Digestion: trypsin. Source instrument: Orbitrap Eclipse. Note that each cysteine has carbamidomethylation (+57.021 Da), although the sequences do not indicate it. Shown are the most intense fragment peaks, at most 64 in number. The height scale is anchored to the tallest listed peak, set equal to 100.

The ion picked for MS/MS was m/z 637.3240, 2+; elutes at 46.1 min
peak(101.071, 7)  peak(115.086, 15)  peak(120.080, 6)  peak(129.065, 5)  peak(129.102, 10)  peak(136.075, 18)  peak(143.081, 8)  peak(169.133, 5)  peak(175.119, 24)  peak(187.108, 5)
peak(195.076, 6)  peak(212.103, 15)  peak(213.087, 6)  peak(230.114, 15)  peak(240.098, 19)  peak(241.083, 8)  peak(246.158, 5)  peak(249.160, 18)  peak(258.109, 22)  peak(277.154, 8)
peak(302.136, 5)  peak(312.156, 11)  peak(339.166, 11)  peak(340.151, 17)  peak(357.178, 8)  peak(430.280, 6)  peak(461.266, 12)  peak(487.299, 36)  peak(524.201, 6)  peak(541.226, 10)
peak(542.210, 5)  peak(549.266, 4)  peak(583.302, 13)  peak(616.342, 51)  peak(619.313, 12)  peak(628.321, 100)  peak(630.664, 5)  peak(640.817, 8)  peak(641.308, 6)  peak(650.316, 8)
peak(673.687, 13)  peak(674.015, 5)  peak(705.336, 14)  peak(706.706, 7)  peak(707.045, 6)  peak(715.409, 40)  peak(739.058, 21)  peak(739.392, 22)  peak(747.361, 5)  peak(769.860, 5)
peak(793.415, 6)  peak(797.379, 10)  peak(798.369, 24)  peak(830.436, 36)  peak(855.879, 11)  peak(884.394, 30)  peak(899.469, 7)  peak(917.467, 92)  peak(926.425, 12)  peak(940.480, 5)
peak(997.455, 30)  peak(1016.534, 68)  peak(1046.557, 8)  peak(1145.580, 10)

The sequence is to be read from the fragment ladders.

The 2+ precursor at m/z 637.3240 corresponds to a neutral mass of 1272.633 Da.

Starting from water plus a proton (19.018), the y series reads from the C-terminus:
y1 175.119: +156.101 = R
y2 246.158: +71.039 = A
y4 430.280: +184.122 = a gap that may be A + L/I (this step gives no order)
y5 487.299: +57.019 = G
y6 616.342: +129.043 = E
y7 715.409: +99.067 = V
y8 830.436: +115.027 = D
y9 917.467: +87.031 = S
y10 1016.534: +99.067 = V
y11 1145.580: +129.046 = E
Subtract the last y ion from the whole peptide (MH+): 128.06 = Q

b series (read from the N-terminus; start 1.007, a proton):
b2 258.109: +257.102 = a gap that may be A + W, or C(+57.02) + P, or E + Q (this step gives no order)
b3 357.178: +99.069 = V

Reading, N- to C-terminus: QEVSDVEG<gap 184.122>AR (unresolved stretches are given as masses).

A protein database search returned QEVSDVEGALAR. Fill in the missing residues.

184.122: AL, 184.121 by calculation
Whole peptide: calculated 1272.631 Da, measured 1272.633.

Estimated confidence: 99%
Fragment annotation:
101.071	a1
129.065	GA internal
175.119	y1
187.108	VS internal
230.114	a2
240.098	b2-H2O
241.083	b2-NH3
246.158	y2
258.109	b2
302.136	VSD internal
339.166	b3-H2O
340.151	b3-NH3
357.178	b3
430.280	y4
487.299	y5
541.226	b5-H2O
542.210	b5-NH3
616.342	y6
628.321	p-H2O++
715.409	y7
830.436	y8
917.467	y9
1016.534	y10
1145.580	y11